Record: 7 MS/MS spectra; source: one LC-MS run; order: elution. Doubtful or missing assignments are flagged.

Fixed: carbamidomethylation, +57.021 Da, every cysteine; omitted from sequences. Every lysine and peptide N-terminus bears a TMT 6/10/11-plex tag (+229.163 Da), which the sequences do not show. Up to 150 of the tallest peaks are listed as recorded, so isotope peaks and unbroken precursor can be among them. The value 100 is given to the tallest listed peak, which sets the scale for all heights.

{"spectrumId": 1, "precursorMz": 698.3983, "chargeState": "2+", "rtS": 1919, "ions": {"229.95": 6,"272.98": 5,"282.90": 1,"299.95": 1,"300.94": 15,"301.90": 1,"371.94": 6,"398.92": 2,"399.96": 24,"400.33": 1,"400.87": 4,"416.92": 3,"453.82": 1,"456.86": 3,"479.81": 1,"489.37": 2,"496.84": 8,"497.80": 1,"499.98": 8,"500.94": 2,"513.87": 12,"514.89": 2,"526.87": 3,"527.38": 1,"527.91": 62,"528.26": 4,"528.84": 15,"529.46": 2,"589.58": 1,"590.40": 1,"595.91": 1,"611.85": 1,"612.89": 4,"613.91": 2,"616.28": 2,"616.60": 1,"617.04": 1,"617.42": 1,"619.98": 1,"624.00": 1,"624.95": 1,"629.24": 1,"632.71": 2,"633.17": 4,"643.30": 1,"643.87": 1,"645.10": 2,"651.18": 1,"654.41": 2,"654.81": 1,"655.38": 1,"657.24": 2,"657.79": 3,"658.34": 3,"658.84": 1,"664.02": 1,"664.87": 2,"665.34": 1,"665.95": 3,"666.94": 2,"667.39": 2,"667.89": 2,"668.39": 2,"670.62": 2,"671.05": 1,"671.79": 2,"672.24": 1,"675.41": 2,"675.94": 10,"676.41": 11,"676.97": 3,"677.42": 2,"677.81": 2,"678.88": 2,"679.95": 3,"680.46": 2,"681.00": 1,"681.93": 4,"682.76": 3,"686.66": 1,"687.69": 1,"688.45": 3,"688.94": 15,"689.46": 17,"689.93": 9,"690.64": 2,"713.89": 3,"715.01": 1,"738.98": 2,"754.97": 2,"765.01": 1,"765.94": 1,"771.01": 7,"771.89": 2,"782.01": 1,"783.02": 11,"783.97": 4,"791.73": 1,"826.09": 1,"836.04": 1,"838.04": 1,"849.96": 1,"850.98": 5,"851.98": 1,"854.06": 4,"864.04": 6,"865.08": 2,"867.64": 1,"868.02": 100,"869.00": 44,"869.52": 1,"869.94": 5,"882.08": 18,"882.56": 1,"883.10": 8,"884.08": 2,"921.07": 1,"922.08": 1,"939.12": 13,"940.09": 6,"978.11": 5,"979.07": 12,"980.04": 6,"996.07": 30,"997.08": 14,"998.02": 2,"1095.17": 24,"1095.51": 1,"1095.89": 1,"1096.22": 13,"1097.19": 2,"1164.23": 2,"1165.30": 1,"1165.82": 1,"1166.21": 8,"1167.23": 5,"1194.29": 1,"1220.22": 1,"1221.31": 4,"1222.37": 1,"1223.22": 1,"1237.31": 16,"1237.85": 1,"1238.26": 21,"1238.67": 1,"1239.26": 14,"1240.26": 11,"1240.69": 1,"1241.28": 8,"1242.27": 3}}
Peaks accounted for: {"456.86": "y4", "513.87": "y5 +G", "612.89": "y6 +V", "713.89": "y7 +T", "771.01": "y8 +G", "868.02": "y9 +P", "996.07": "y10 +Q", "1095.17": "y11 +V", "300.94": "b1 +A", "399.96": "b2 +V", "527.91": "b3 +Q", "681.93": "b5 +PG", "783.02": "b6 +T", "882.08": "b7 +V", "939.12": "b8 +G", "1221.31": "b11 +PQG", "496.84": "y5-NH3", "850.98": "y9-NH3", "978.11": "y10-H2O", "979.07": "y10-NH3", "864.04": "b7-H2O", "371.94": "a2", "499.98": "a3", "688.94": "parent-H2O^2+", "497.80": "y5-NH3 13C", "514.89": "y5 13C", "613.91": "y6 13C", "715.01": "y7 13C", "771.89": "y8 13C", "783.97": "b6 13C", "851.98": "y9-NH3 13C", "869.00": "y9 13C", "940.09": "b8 13C", "980.04": "y10-NH3 13C", "997.08": "y10 13C", "1222.37": "b11 13C"}
Interpretation: AVQPGTVGPQGR [99%]
Precursor error: -0.9 ppm
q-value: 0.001
Species: Homo sapiens
Measured neutral mass: 1394.782 Da

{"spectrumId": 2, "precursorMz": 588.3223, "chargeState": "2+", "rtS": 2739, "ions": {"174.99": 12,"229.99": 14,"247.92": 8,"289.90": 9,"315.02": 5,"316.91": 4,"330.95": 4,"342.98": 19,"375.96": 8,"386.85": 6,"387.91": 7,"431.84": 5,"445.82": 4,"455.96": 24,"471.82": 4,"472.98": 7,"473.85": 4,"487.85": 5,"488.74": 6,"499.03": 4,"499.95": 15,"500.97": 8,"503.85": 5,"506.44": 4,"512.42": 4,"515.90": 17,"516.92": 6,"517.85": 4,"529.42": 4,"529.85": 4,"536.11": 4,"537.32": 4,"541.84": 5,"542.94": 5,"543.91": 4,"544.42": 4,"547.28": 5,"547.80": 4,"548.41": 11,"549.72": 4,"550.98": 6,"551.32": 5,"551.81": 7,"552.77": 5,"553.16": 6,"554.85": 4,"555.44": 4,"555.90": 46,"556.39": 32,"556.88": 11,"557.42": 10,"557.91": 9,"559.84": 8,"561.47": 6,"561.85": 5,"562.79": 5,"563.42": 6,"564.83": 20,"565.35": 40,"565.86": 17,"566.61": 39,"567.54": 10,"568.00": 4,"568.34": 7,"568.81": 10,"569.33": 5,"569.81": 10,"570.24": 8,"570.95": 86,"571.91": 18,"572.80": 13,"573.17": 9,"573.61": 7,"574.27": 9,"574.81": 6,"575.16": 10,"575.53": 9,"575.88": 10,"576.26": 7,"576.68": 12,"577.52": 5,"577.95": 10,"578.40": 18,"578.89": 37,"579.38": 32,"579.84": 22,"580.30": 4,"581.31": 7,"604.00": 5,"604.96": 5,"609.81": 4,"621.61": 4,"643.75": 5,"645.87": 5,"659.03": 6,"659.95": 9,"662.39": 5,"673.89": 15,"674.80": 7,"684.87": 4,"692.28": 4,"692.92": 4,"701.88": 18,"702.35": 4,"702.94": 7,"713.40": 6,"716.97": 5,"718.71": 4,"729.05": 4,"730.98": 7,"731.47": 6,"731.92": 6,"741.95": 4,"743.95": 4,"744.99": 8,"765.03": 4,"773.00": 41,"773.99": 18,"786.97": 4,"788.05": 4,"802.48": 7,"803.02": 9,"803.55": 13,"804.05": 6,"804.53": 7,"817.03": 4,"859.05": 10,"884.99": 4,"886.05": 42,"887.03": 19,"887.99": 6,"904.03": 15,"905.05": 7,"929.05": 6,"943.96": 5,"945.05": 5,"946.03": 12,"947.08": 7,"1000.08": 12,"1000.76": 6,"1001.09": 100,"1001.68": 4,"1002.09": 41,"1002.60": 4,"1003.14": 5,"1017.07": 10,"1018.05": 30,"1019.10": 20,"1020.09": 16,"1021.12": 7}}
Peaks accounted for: {"174.99": "y1 +R", "289.90": "y2 +N[+0.9840]", "659.95": "y5 +WAI", "788.05": "y6 +Q", "859.05": "y7 +A", "316.91": "b1 +S", "387.91": "b2 +A", "515.90": "b3 +Q", "701.88": "b4 +W", "773.00": "b5 +A", "886.05": "b6 +I", "1001.09": "b7 +N[+0.9840]", "578.89": "parent-H2O^2+", "516.92": "b3 13C", "773.99": "b5 13C", "887.03": "b6 13C"}
Interpretation: SAQWAIN[+0.9840]R [90%]
Precursor error: +0.2 ppm
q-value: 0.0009
Species: Homo sapiens
Measured neutral mass: 1174.630 Da

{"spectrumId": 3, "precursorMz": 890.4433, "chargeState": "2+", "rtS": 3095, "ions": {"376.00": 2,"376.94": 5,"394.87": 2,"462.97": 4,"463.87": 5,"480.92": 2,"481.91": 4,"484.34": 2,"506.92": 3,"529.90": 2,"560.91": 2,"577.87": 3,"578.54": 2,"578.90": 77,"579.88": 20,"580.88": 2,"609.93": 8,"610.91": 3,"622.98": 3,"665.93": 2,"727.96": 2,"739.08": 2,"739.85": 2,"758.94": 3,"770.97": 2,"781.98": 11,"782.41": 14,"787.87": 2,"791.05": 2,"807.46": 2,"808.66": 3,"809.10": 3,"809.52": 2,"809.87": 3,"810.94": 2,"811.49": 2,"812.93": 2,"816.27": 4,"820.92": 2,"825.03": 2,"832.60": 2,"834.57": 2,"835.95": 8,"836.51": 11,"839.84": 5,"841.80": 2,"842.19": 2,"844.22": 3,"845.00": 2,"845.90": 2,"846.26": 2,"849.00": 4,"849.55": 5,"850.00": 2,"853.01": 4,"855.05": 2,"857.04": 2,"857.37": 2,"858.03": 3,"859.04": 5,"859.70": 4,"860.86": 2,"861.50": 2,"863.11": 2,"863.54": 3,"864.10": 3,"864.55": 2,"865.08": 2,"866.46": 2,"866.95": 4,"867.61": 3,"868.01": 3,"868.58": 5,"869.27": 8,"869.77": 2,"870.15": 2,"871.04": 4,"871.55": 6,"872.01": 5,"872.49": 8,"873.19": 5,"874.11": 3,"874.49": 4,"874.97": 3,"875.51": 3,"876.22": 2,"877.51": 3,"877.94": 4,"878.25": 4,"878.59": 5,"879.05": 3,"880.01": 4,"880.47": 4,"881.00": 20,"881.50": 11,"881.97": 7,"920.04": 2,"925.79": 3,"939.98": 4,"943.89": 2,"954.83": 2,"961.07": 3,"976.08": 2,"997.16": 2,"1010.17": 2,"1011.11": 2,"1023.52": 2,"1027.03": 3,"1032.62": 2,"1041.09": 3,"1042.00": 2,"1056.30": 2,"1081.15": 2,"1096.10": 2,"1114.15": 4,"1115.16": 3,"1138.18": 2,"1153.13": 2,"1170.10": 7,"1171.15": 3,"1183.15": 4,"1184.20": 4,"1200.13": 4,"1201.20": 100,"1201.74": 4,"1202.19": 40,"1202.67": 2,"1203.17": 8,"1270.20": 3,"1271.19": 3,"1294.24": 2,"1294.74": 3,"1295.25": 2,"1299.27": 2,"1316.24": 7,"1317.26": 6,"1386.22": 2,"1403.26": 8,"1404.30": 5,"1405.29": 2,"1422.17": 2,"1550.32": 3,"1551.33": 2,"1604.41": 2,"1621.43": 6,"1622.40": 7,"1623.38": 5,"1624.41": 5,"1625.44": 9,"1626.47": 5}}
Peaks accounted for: {"376.00": "y1 +K", "462.97": "y2 +S", "739.08": "y4 +EF", "1114.15": "y8", "1201.20": "y9 +S", "1316.24": "y10 +N[+0.9840]", "1403.26": "y11 +S", "376.94": "b1 +F", "463.87": "b2 +S", "578.90": "b3 +N[+0.9840]", "665.93": "b4 +S", "1041.09": "b8", "1170.10": "b9 +E", "1317.26": "b10 +F", "1404.30": "b11 +S", "560.91": "b3-H2O", "881.00": "parent-H2O^2+", "579.88": "b3 13C", "1042.00": "b8 13C", "1115.16": "y8 13C", "1171.15": "b9 13C", "1405.29": "b11 13C"}
Interpretation: FSN[+0.9840]SSSSNEFSK [98%]
Precursor error: -0.5 ppm
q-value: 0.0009
Species: Homo sapiens
Measured neutral mass: 1778.872 Da

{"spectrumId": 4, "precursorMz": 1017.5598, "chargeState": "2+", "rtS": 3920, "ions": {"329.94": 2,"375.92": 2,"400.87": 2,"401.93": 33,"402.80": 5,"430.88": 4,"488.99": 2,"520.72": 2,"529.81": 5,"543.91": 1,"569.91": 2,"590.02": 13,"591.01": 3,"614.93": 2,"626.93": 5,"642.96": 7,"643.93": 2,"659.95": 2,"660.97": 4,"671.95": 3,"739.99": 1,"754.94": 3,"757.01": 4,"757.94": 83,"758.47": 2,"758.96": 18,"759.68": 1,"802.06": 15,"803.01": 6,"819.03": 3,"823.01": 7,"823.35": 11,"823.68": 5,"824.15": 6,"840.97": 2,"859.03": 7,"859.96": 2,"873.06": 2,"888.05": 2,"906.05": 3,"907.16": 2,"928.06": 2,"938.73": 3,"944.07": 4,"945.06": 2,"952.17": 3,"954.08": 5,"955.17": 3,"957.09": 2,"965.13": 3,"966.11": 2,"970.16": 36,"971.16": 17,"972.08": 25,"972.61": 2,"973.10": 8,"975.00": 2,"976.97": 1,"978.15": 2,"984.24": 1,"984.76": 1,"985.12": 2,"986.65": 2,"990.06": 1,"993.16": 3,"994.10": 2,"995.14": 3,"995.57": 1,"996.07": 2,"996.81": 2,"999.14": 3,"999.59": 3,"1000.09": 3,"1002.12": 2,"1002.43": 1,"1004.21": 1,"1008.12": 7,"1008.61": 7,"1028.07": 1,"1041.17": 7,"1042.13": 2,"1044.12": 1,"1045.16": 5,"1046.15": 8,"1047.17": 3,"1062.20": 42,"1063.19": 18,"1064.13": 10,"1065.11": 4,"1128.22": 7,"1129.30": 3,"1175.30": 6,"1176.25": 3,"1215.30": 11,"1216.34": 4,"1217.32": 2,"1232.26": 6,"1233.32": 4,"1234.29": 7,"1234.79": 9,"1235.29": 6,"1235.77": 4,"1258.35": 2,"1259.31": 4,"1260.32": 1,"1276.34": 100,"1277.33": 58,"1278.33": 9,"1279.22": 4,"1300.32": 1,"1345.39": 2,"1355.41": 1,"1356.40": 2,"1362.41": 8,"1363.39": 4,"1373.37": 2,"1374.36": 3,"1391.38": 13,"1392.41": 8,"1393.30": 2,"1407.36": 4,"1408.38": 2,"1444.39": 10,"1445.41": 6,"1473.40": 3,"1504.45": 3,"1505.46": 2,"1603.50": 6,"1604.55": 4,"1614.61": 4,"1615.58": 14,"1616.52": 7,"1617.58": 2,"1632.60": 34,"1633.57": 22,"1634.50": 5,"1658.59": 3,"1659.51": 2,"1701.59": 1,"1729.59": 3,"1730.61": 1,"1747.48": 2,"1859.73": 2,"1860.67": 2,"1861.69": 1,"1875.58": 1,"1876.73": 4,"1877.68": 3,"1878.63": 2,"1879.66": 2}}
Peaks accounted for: {"626.93": "y6", "754.94": "y7 +Q", "965.13": "y9 +PL", "1062.20": "y10 +P", "1175.30": "y11 +L", "1276.34": "y12 +T", "1391.38": "y13 +D", "1504.45": "y14 +L", "1632.60": "y15 +Q", "401.93": "b2 +GN[+0.9840]", "529.81": "b3 +Q", "642.96": "b4 +L", "757.94": "b5 +D", "859.03": "b6 +T", "972.08": "b7 +L", "1407.36": "b11", "1045.16": "y10-NH3", "1259.31": "y12-NH3", "1373.37": "y13-H2O", "1374.36": "y13-NH3", "1614.61": "y15-H2O", "1615.58": "y15-NH3", "840.97": "b6-H2O", "954.08": "b7-H2O", "402.80": "b2 13C", "643.93": "b4 13C", "859.96": "b6 13C", "966.11": "y9 13C", "1063.19": "y10 13C", "1176.25": "y11 13C", "1260.32": "y12-NH3 13C", "1277.33": "y12 13C", "1392.41": "y13 13C", "1408.38": "b11 13C", "1505.46": "y14 13C", "1616.52": "y15-NH3 13C", "1633.57": "y15 13C"}
Interpretation: GN[+0.9840]QLDTLPPLQGPGQLR [90%]
Precursor error: -2.8 ppm
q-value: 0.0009
Species: Homo sapiens
Measured neutral mass: 2033.105 Da

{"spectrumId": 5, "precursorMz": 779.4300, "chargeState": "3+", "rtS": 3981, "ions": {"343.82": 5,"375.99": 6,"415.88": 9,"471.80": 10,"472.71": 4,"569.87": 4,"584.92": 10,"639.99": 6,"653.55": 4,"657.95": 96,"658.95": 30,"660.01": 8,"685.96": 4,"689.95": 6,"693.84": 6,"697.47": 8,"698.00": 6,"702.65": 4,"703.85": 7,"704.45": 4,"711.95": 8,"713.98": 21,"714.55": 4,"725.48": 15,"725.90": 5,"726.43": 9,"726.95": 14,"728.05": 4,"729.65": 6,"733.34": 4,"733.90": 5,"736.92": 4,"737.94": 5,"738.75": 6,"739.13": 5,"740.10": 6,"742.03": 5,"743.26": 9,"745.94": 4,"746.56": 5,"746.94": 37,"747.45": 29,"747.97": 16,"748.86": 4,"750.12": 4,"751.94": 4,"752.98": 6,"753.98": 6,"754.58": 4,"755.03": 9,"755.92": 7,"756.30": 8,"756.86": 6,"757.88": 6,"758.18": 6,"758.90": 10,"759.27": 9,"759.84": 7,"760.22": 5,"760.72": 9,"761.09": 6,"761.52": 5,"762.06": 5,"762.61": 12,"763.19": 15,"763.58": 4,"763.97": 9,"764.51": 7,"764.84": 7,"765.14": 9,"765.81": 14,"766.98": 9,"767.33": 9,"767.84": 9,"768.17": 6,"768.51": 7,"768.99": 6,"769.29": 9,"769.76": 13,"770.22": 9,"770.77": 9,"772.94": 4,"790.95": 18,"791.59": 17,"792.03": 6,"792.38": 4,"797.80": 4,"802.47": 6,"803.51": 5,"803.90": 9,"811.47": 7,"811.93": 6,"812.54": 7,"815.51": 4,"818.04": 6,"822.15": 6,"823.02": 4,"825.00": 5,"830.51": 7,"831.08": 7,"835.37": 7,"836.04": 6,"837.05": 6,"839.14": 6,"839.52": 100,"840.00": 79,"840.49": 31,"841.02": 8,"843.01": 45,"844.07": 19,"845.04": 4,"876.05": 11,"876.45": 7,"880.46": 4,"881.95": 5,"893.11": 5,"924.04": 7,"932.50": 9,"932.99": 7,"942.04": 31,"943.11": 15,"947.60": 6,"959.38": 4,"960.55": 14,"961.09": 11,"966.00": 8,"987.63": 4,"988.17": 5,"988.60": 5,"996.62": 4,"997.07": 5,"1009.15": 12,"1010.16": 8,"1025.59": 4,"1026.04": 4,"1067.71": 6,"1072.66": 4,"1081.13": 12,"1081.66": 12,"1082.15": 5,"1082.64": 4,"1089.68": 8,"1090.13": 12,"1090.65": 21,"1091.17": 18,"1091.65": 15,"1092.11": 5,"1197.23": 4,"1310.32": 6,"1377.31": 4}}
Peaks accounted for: {"415.88": "y3 +QLR", "657.95": "y5 +LE", "697.47": "y12^2+", "746.94": "y13^2+ +V", "876.05": "y15^2+ +EE", "343.82": "b1 +N", "471.80": "b2 +Q", "584.92": "b3 +L", "713.98": "b4 +E", "843.01": "b5 +E", "942.04": "b6 +V", "1197.23": "b9 +PSA", "1310.32": "b10 +L", "839.52": "b13^2+ +PRN[+0.9840]", "960.55": "b15^2+ +LE", "1081.66": "b17^2+ +QL", "755.03": "y6-H2O", "1009.15": "y8-NH3", "472.71": "b2 13C", "658.95": "y5 13C", "844.07": "b5 13C", "943.11": "b6 13C", "1010.16": "y8-NH3 13C"}
Interpretation: NQLEEVPSALPRN[+0.9840]LEQLR [85%]; alternatively NQLEEVPSALPRNLEQ[+0.9840]LR [10%]
Precursor error: -0.7 ppm
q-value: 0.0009
Species: Homo sapiens
Measured neutral mass: 2335.268 Da

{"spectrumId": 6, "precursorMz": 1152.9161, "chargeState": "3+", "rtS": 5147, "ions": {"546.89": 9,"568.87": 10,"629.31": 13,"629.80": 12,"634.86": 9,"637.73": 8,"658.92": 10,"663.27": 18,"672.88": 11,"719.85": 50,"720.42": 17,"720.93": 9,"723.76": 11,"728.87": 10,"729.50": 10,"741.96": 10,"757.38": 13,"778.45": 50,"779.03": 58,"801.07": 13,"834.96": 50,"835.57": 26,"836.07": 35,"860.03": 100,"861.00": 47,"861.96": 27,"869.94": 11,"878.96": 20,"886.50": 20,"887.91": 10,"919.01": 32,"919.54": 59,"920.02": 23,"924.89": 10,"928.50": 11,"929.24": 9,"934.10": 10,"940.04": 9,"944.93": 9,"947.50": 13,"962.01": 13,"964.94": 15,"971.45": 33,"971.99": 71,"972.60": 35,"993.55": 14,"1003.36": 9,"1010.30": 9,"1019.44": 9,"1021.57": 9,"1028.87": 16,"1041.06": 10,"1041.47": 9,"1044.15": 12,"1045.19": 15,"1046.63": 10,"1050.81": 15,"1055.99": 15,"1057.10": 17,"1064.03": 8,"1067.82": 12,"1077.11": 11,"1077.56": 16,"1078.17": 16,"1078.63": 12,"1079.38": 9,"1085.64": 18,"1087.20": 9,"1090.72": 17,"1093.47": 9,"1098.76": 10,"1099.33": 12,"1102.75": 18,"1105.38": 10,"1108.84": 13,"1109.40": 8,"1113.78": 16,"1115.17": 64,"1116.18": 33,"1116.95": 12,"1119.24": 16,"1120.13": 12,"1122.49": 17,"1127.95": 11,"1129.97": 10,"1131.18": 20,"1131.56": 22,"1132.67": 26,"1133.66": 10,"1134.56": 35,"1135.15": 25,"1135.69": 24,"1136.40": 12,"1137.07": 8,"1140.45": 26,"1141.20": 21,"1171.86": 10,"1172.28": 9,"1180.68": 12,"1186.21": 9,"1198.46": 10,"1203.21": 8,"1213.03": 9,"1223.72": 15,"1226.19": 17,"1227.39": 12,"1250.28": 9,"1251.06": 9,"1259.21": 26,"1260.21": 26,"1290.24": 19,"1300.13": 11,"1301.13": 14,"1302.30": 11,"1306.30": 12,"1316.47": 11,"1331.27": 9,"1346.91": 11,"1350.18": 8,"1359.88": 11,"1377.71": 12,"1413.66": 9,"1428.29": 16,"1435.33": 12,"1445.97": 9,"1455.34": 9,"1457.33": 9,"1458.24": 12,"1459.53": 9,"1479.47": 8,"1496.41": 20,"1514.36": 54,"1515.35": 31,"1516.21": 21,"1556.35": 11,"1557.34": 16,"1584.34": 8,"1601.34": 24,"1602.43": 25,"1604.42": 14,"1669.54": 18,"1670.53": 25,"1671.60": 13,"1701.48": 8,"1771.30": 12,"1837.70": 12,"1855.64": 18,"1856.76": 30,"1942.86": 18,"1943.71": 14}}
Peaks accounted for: {"860.03": "y8", "1115.17": "y11 +PSA", "1259.21": "y13 +GS", "1514.36": "y16 +PSA", "1601.34": "y17 +S", "801.07": "y17^2+", "1350.18": "y28^2+", "1186.21": "b9", "1457.33": "b12 +ASI", "1556.35": "b13 +V", "1669.54": "b14 +I", "1855.64": "b16 +SV", "971.99": "b17^2+ +S", "1064.03": "b19^2+ +PS", "1099.33": "b20^2+ +A", "1127.95": "b21^2+ +G", "1057.10": "b8 or y22^2+", "861.00": "y8 13C", "1116.18": "y11 13C", "1515.35": "y16 13C", "1602.43": "y17 13C"}
Interpretation: AN[+0.9840]N[+0.9840]NIDALEASIVISVSPSAGSPSAP[+15.9949]GSSMPIR [60%]; alternatively AN[+0.9840]NN[+0.9840]IDALEASIVISVSPSAGSPSAPGSSM[+15.9949]PIR [5%]; alternatively AN[+0.9840]N[+0.9840]NIDALEASIVISVSPSAGSPSAPGSSM[+15.9949]PIR [5%]; alternatively ANN[+0.9840]N[+0.9840]IDALEASIVISVSPSAGSPSAPGSSM[+15.9949]PIR [5%]
Measured neutral mass: 3455.726 Da

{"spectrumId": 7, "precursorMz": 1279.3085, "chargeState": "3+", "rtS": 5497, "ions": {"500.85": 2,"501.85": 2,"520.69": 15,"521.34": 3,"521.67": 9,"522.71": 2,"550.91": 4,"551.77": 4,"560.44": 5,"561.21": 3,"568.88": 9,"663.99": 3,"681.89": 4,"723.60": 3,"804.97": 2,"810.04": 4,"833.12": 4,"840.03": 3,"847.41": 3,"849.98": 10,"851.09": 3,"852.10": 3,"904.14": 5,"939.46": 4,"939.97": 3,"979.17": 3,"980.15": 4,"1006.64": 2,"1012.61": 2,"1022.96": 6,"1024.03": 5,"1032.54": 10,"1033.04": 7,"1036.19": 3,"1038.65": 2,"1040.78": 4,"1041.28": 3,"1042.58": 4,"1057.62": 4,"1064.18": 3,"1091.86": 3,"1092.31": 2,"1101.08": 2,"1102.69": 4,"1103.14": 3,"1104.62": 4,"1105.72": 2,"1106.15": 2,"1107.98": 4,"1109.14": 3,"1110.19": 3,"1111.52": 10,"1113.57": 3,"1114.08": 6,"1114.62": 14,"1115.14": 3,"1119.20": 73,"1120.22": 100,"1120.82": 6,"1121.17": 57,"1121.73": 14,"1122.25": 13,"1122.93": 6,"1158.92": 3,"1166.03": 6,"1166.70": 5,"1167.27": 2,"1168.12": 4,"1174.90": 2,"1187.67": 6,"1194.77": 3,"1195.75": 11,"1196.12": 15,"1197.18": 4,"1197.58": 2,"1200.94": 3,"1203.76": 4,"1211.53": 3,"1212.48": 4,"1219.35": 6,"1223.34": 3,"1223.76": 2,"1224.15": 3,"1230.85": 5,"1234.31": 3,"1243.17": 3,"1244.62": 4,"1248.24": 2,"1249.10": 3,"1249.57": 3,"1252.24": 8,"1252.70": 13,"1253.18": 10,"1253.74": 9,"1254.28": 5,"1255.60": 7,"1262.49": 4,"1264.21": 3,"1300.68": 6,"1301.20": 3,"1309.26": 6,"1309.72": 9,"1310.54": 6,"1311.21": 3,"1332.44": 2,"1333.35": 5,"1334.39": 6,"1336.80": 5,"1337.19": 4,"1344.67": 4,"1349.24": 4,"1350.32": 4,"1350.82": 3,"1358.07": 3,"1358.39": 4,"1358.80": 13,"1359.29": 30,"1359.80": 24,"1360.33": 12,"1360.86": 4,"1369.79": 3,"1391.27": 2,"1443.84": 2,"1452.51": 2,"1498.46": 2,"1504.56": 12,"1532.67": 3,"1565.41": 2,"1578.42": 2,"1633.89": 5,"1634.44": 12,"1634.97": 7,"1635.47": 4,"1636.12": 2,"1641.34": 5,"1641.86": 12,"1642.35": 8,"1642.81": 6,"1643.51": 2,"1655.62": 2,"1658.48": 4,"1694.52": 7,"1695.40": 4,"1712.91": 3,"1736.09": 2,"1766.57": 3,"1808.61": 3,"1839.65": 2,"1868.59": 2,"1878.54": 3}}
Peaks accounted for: {"1114.62": "b18^2+", "1196.12": "b19^2+ +Y", "1252.70": "b20^2+ +L", "1359.29": "b23^2+ +GGV", "1634.44": "b28^2+", "1309.72": "b22^2+ or a10"}
Interpretation: ATVYSVEQDN[+0.9840]DLELADAYYLGGVPPDQLPPSLR [30%]; alternatively ATVYSVEQ[+0.9840]DNDLELADAYYLGGVPPDQLPPSLR [15%]
Measured neutral mass: 3834.904 Da

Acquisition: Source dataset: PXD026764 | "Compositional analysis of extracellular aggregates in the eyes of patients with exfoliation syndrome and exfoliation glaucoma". Sample: Homo sapiens. Enzyme: trypsin. MS instrument: Orbitrap Fusion | fragmentation: CID. Fragment masses are of low resolution, good to about 0.5 m/z.